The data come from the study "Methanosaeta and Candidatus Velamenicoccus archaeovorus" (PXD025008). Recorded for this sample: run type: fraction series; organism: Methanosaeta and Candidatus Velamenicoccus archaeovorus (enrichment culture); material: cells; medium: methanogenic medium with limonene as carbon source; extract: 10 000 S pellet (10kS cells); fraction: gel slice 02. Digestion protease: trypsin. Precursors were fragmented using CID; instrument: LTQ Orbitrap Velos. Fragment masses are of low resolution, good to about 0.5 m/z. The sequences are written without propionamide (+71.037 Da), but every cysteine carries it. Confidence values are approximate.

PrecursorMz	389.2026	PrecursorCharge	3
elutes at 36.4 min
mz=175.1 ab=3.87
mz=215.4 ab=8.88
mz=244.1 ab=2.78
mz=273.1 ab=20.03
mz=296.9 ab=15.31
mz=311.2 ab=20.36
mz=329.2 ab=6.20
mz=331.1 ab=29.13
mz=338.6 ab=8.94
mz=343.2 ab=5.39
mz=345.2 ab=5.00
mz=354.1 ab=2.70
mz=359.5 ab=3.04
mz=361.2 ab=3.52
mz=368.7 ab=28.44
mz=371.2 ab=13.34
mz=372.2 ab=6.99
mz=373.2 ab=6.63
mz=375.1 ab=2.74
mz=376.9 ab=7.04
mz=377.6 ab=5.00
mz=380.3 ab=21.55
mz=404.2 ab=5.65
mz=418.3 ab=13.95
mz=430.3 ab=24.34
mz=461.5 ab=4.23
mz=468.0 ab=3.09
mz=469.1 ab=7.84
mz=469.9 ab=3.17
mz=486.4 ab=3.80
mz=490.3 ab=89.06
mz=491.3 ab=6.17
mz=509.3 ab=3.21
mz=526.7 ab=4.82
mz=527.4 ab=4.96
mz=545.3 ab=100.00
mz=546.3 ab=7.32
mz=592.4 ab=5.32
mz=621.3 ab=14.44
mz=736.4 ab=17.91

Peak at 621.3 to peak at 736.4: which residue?
Observed difference: 115.1. Matching residue: aspartate (D). Residue mass: 115.0.

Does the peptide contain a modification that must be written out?
Negative.

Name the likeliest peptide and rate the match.
1. KVDFMDVSPK	0.99

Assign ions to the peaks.
244.1 is y2+, 273.1 is y5++, 311.2 is b5++, 331.1 is y3+, 338.6 is y6++, 343.2 is b3+, 368.7 is b6++, 418.3 is b7++, 430.3 is y4+, 490.3 is b4+, 491.3 is b4+ isotope, 545.3 is y5+, 546.3 is y5+ isotope, 621.3 is b5+, 736.4 is b6+

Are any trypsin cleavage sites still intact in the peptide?
The missed-cleavage count is 1, with no cut after K1.

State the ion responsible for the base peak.
Ion: y5+. m/z: 545.3. Corresponds to the last 5 residues (DVSPK), charge 1+.

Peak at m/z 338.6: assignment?
m/z 338.6 is y6++: the last 6 residues (MDVSPK), charge 2+.

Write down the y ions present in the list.
y2, y3, y4, y5 and y6.